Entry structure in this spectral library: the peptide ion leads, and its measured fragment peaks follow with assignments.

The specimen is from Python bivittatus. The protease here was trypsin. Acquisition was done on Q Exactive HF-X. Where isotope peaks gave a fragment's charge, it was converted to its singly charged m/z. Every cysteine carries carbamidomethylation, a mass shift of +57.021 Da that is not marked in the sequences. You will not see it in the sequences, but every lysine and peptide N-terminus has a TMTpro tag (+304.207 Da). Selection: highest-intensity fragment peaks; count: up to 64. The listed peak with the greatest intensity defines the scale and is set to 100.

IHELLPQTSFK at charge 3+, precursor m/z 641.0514
110.0717 ... 100 Imm-H / 115.0869 ... 11 / 120.0810 ... 12 Imm-F / 136.0758 ... 7 / 159.0917 ... 12 /
175.1190 ... 11 / 198.1237 ... 7 internal-PQ-28 / 222.1025 ... 6 / 226.1185 ... 24 internal-PQ / 230.1703 ... 14 /
233.1803 ... 8 / 237.1347 ... 3 / 296.1509 ... 4 / 305.2144 ... 19 intact tag / 323.2252 ... 14 /
324.1455 ... 14 / 327.1665 ... 7 internal-PQT / 388.2877 ... 8 / 390.3037 ... 11 a1 / 418.2986 ... 41 b1 /
419.2578 ... 5 / 423.2139 ... 5 / 442.2724 ... 4 / 451.3200 ... 58 y1 / 471.2792 ... 8 /
485.2769 ... 8 / 531.3834 ... 6 / 555.3574 ... 52 b2 / 564.4037 ... 4 / 566.3474 ... 12 /
598.3887 ... 21 y2 / 646.4097 ... 70 / 656.4049 ... 18 a3 / 667.3945 ... 12 / 684.3998 ... 98 b3 /
684.4062 ... 48 / 769.4885 ... 13 a4 / 781.4389 ... 18 / 786.4684 ... 36 y4 / 797.4841 ... 78 b4 /
804.4940 ... 4 / 805.4993 ... 9 / 832.4889 ... 16 / 833.4924 ... 34 / 835.4491 ... 4 /
852.4753 ... 10 / 853.4782 ... 20 / 882.5737 ... 6 a5 / 897.5002 ... 5 y5-17 / 897.5307 ... 6 /
910.5676 ... 22 b5 / 925.5296 ... 4 / 942.5554 ... 31 / 951.5452 ... 4 / 952.5447 ... 10 /
970.5497 ... 27 / 976.5426 ... 4 / 994.5608 ... 9 y6-17 / 1011.5795 ... 32 y6 / 1069.6202 ... 7 /
1108.6207 ... 5 / 1121.6310 ... 37 / 1125.6458 ... 61 / 1281.7679 ... 93
ID confidence: very high

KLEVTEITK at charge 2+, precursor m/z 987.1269
230.1701 ... 6 / 232.1767 ... 1 / 233.1801 ... 2 / 305.2142 ... 3 intact tag / 388.2878 ... 1 /
451.3198 ... 6 y1 / 552.3676 ... 6 y2 / 665.4514 ... 3 y3 / 737.5165 ... 7 b1 / 794.4941 ... 2 y4 /
850.6002 ... 3 b2 / 895.5419 ... 4 y5 / 979.6431 ... 5 b3 / 994.6109 ... 2 y6 / 1078.7112 ... 5 b4 /
1123.6530 ... 2 y7 / 1152.6814 ... 1 / 1179.7588 ... 2 b5 / 1236.7375 ... 4 y8 / 1264.7612 ... 2 /
1308.8018 ... 7 b6 / 1421.8859 ... 7 b7 / 1522.9335 ... 3 b8 / 1669.0378 ... 3 / 1741.0743 ... 2 /
1744.0828 ... 4 / 1794.0956 ... 1 / 1799.1072 ... 3 / 1812.1083 ... 16 / 1817.1245 ... 35 /
1929.2170 ... 1 / 1955.2361 ... 3 / 1973.2444 ... 100 prec
ID confidence: very high